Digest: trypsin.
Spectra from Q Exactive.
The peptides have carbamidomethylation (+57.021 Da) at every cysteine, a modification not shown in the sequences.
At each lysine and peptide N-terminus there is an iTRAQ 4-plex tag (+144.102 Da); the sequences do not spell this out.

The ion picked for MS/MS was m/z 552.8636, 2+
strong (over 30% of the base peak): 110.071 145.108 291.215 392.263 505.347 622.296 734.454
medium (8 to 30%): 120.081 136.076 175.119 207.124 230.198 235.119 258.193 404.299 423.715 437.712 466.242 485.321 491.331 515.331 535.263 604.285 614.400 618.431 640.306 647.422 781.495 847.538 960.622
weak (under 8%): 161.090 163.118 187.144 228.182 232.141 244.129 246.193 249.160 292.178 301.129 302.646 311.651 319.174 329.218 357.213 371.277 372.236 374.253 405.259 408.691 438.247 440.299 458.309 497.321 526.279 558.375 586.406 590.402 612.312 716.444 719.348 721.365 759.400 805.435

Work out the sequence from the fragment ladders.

The neutral mass is 1103.713 Da for the 2+ precursor at m/z 552.8636.

From the C-terminus, the y series, with water plus one proton (19.018) as its origin:
y1 291.215: +272.197 = K(+144.10)
y2 392.263: +101.048 = T
y3 491.331: +99.068 = V
y4 590.402: +99.071 = V
y5 647.422: +57.020 = G
y6 734.454: +87.032 = S
y7 847.538: +113.084 = L/I
MH+ exceeds the last y ion by 257.18, corresponding to L/I with the terminal +144.10

b ladder as read from the N-terminus, with a proton (1.007) as the base:
b1 258.193: +257.186 = L/I with the terminal +144.10
b2 371.277: +113.084 = L/I
b3 458.309: +87.032 = S
b4 515.331: +57.022 = G
b5 614.400: +99.069 = V
Remainder from the last b ion to MH+ minus water: 472.31 = unidentified residues

Peptide: ILSGVVTK | calculated mass: 1103.716 Da. The ladders do not distinguish L from I.

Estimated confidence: 99%
Peak assignments: 291.215 = y(1)+ | 392.263 = y(2)+ | 491.331 = y(3)+ | 590.402 = y(4)+ | 647.422 = y(5)+ | 734.454 = y(6)+ | 847.538 = y(7)+ | 258.193 = b(1)+ | 371.277 = b(2)+ | 458.309 = b(3)+ | 515.331 = b(4)+ | 614.400 = b(5)+ | 374.253 = y(2)-H2O+ | 716.444 = y(6)-H2O+ | 440.299 = b(3)-H2O+ | 497.321 = b(4)-H2O+ | 230.198 = a(1)+ | 586.406 = a(5)+ | 244.129 = int. SGV | 357.213 = int. LSGV | 145.108 = whole tag